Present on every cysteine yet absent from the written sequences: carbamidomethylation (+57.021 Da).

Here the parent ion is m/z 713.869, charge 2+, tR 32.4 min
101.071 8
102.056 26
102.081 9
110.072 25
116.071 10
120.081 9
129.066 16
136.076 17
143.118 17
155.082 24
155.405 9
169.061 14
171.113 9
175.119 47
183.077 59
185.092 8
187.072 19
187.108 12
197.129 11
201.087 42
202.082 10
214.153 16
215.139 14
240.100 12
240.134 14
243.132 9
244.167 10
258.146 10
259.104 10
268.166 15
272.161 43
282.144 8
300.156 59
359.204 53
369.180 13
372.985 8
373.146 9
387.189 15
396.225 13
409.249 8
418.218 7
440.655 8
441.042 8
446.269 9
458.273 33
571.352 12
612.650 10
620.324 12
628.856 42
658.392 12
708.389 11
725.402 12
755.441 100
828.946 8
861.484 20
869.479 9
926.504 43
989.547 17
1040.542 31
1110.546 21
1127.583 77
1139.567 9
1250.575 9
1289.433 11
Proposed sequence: (+42.01)-SAVSNGNPSIVSPR (99%)
PTMs: acetylation on the N-terminus
Elemental formula: C59H99N19O22
Monoisotopic mass: 1425.7212 Da
Share of listed intensity explained: 63%
Cleavages seen: 11 of 13
Neutral mass: 1425.723 Da
What each peak is: y1 = 175.119, y3 = 359.204, y4 = 458.273, y5 = 571.352, y6 = 658.392, y7 = 755.441, y8 = 869.479, y9 = 926.504, y10 = 1040.542, y11 = 1127.583, b2 = 201.087, b3 = 300.156, b4 = 387.189, y11-17 = 1110.546, b2-18 = 183.077, b3-18 = 282.144, b4-18 = 369.180, a1 = 102.056, a3 = 272.161, int AV-28 = 143.118, int AV = 171.113, int PS = 185.092, int VS = 187.108, int SN = 202.082, int AVS-18 = 240.134, int AVS = 258.146, int SNG = 259.104, int SNGN = 373.146

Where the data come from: The proteins were cleaved with trypsin. Fragmented using HCD.